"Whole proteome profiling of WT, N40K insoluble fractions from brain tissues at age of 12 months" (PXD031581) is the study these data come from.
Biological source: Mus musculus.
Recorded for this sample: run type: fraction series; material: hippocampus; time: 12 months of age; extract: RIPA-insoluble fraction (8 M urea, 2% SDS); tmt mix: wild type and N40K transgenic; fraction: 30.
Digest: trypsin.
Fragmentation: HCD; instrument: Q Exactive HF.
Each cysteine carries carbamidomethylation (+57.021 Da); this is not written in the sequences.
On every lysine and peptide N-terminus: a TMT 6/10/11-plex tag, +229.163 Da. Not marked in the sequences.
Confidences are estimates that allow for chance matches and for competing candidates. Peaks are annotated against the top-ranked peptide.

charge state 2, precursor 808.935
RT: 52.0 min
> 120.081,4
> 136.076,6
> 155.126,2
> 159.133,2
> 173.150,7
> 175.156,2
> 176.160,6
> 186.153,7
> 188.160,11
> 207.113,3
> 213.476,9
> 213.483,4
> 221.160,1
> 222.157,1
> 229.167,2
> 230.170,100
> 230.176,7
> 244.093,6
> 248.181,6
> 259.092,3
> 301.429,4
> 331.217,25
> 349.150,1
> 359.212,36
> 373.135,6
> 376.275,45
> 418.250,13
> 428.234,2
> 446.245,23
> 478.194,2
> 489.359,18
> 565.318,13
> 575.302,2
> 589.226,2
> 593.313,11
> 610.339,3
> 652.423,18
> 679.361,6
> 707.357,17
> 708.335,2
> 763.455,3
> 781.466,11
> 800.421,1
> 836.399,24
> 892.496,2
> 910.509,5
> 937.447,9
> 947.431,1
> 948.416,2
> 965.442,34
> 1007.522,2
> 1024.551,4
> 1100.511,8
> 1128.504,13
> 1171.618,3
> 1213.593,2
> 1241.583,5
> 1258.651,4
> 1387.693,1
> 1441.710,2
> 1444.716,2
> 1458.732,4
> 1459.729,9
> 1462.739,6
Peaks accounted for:
376.275 → y1+
489.359 → y2+
652.423 → y3+
781.466 → y4+
910.509 → y5+
1024.551 → y6+
1171.618 → y7+
1258.651 → y8+
359.212 → b1+
446.245 → b2+
593.313 → b3+
707.357 → b4+
836.399 → b5+
965.442 → b6+
1128.504 → b7+
1241.583 → b8+
763.455 → y4-H2O+
892.496 → y5-H2O+
1007.522 → y6-NH3+
428.234 → b2-H2O+
575.302 → b3-H2O+
947.431 → b6-H2O+
948.416 → b6-NH3+
331.217 → a1+
418.250 → a2+
565.318 → a3+
679.361 → a4+
937.447 → a6+
1100.511 → a7+
1213.593 → a8+
800.421 → precursor-NH3++
244.093 → internal NE
259.092 → internal EE
349.150 → internal SFN
373.135 → internal NEE
478.194 → internal SFNE
120.081 → immonium F
136.076 → immonium Y
230.170 → tag ion
Hits:
1. ESFNEEYLK - 99%
Mods: only the fixed ones | Monoisotopic mass: 1615.8499 Da | Intensity explained: 82% | Species: Mus musculus | Observed mass: 1615.855 Da | Stretches of unproven order: none